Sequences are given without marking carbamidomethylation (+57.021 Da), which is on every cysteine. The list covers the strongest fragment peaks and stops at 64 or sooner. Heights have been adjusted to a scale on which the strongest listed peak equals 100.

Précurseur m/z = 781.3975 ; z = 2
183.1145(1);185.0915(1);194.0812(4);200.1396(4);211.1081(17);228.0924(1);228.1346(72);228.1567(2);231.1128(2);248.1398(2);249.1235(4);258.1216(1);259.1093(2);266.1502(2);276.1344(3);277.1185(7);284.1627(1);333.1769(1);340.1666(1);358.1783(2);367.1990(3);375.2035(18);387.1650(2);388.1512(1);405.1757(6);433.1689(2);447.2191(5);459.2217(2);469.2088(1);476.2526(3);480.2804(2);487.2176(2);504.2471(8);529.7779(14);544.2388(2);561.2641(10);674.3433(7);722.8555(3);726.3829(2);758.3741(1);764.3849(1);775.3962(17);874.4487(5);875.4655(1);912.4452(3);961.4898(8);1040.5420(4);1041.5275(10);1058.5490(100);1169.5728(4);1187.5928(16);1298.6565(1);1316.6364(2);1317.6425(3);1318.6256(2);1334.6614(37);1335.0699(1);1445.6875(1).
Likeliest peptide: VQFEPSVTLNNGEK
Confidence in the match: 99%
Calculated mass: 1560.7784 Da
Mass error: +1.3 ppm
Bond coverage: 9 of 13
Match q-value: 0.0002
Taxon: Ramazzottius varieornatus
Order taken from the database: V1-Q2, S6-V7, G12-K14
Explained peaks:
- internal PS, 185.0915
- a2+, 200.1396
- b2-NH3+, 211.1081
- b2+, 228.1346
- internal QF-CO, 248.1398
- internal FE-CO, 249.1235
- internal FE-H2O, 259.1093
- internal PSV-H2O, 266.1502
- internal QF, 276.1344
- internal FE, 277.1185
- internal PSV, 284.1627
- y3+, 333.1769
- b3-NH3+, 358.1783
- b3+, 375.2035
- internal QFE-H2O, 387.1650
- internal QFE, 405.1757
- y4+, 447.2191
- a4+, 476.2526
- b4-NH3+, 487.2176
- b4+, 504.2471
- y10++, 529.7779
- y5-NH3+, 544.2388
- y5+, 561.2641
- y6+, 674.3433
- y13-H2O++, 722.8555
- y7-NH3+, 758.3741
- y7+, 775.3962
- y9+, 961.4898
- y10-H2O+, 1040.5420
- y10-NH3+, 1041.5275
- y10+, 1058.5490
- y11-H2O+, 1169.5728
- y11+, 1187.5928
- y12-NH3+, 1317.6425
- y12+, 1334.6614
- y13-NH3+, 1445.6875

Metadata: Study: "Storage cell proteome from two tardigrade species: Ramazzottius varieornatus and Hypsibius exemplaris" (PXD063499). The study's record names Ramazzottius varieornatus and Hypsibius exemplaris. Two tardigrade species with different desiccation tolerance were compared by proteomics of their isolated storage cells, aiming to identify protein differences that could explain the tolerance disparity. Storage cells were isolated from starved adult animals of each species. Sample details: material: storage cells; treatment: starved 48 h. enzyme=trypsin. Instrument: Orbitrap Exploris 480 (fragmentation by HCD).